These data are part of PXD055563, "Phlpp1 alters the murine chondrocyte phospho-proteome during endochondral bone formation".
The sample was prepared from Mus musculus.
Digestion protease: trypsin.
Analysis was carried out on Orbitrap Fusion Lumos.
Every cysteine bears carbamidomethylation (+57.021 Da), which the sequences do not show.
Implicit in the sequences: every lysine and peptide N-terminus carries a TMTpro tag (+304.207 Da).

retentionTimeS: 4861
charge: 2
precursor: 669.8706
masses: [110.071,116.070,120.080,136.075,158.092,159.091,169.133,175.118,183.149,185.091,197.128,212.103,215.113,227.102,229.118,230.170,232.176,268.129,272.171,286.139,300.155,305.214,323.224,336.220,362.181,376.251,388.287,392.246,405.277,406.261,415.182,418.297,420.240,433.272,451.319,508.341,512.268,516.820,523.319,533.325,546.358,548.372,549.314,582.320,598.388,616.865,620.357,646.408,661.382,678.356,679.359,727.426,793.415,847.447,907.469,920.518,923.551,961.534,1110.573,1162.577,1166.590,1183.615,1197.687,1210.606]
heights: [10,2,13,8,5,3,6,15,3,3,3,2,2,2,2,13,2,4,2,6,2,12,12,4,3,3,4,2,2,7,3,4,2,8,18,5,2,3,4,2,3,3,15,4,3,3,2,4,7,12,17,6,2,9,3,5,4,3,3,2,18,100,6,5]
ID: QLDEGLFGR
Certainty: 99%
Also possible: -
Share of listed intensity explained: 25% | Bonds covered: 6 of 8 | Source protein: Vasorin (Vasn, Q9CZT5) | Location: 207-215 | Protein's organism: Mus musculus | Precursor neutral mass: 1337.727 Da | Residues the ladder does not order: L6-G8
Fragment matches:
120.080,immonium F
158.092,y1-NH3
175.118,y1
215.113,y2-NH3
300.155,int EGL
305.214,cleaved tag
362.181,y3-NH3
405.277,a1
415.182,int LDEG
433.272,b1
546.358,b2
549.314,y5
661.382,b3
678.356,y6
847.447,b5